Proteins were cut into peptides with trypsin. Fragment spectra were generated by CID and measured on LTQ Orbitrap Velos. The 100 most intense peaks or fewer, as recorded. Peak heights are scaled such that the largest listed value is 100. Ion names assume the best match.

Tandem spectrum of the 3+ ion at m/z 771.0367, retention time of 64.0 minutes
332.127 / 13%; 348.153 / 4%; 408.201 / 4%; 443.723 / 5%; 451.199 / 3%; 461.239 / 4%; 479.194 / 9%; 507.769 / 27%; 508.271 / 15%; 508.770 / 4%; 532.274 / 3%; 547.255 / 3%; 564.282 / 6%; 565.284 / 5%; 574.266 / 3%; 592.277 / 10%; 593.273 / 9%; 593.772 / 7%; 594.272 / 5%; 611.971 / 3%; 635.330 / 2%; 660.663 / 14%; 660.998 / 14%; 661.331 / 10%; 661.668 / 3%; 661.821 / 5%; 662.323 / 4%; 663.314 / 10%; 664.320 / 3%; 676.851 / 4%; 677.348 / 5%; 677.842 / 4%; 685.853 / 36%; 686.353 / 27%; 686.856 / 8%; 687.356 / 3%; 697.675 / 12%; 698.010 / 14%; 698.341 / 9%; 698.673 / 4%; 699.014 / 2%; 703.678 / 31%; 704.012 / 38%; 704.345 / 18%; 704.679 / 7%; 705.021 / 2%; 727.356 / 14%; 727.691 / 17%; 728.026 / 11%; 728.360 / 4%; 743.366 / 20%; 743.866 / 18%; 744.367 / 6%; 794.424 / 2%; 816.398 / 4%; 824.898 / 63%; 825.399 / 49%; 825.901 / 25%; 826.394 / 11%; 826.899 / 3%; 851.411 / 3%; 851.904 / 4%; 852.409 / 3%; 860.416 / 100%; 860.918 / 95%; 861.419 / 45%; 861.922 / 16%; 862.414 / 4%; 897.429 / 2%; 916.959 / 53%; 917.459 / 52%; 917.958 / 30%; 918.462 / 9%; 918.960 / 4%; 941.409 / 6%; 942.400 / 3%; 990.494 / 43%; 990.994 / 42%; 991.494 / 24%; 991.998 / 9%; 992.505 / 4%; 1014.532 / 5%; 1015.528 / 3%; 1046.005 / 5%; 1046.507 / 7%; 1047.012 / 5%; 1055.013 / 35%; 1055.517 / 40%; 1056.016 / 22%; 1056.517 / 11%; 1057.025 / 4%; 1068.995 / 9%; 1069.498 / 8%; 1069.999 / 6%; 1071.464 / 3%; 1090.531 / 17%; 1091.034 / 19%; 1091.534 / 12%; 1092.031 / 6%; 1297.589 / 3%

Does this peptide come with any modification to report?
None.

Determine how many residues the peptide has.
The peptide has 19 residues.

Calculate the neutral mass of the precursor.
First m/z − 1.00728, then × 3: 2310.088 Da.

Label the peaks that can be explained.
408.201 -> y6^2+ | 443.723 -> y7^2+ | 1014.532 -> y8 | 507.769 -> y8^2+ | 685.853 -> y11^2+ | 743.366 -> y12^2+ | 824.898 -> y13^2+ | 860.416 -> y14^2+ | 916.959 -> y15^2+ | 990.494 -> y16^2+ | 660.663 -> y16^3+ | 1055.013 -> y17^2+ | 703.678 -> y17^3+ | 1090.531 -> y18^2+ | 727.356 -> y18^3+ | 332.127 -> b3 | 479.194 -> b4 | 592.277 -> b5 | 663.314 -> b6 | 941.409 -> b8 | 1068.995 -> b18^2+ | 676.851 -> y11-H2O^2+ | 851.411 -> y14-H2O^2+ | 851.904 -> y14-NH3^2+ | 1046.005 -> y17-H2O^2+ | 574.266 -> b5-H2O | 451.199 -> a4 | 564.282 -> a5 | 348.153 -> internal AEF | 461.239 -> internal AEFL | 508.271 -> y8^2+ isotope | 508.770 -> y8^2+ 2nd isotope | 565.284 -> a5 isotope | 660.998 -> y16^3+ isotope | 661.331 -> y16^3+ 2nd isotope | 661.668 -> y16^3+ 3rd isotope | 664.320 -> b6 isotope | 677.348 -> y11-H2O^2+ isotope | 686.353 -> y11^2+ isotope | 686.856 -> y11^2+ 2nd isotope | 687.356 -> y11^2+ 3rd isotope | 704.012 -> y17^3+ isotope | 704.345 -> y17^3+ 2nd isotope | 704.679 -> y17^3+ 3rd isotope | 727.691 -> y18^3+ isotope | 728.026 -> y18^3+ 2nd isotope | 728.360 -> y18^3+ 3rd isotope | 743.866 -> y12^2+ isotope | 744.367 -> y12^2+ 2nd isotope | 825.399 -> y13^2+ isotope | 825.901 -> y13^2+ 2nd isotope | 852.409 -> y14-NH3^2+ isotope | 860.918 -> y14^2+ isotope | 861.419 -> y14^2+ 2nd isotope | 861.922 -> y14^2+ 3rd isotope | 917.459 -> y15^2+ isotope | 917.958 -> y15^2+ 2nd isotope | 918.462 -> y15^2+ 3rd isotope | 990.994 -> y16^2+ isotope | 991.494 -> y16^2+ 2nd isotope | 991.998 -> y16^2+ 3rd isotope | 1015.528 -> y8 isotope | 1046.507 -> y17-H2O^2+ isotope | 1047.012 -> y17-H2O^2+ 2nd isotope | 1055.517 -> y17^2+ isotope | 1056.016 -> y17^2+ 2nd isotope | 1056.517 -> y17^2+ 3rd isotope | 1069.498 -> b18^2+ isotope | 1069.999 -> b18^2+ 2nd isotope | 1091.034 -> y18^2+ isotope | 1091.534 -> y18^2+ 2nd isotope | 1092.031 -> y18^2+ 3rd isotope

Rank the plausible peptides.
MAEFLAYDQIDKAPEERER
ID confidence: very high, 99%
Alternatives: n/a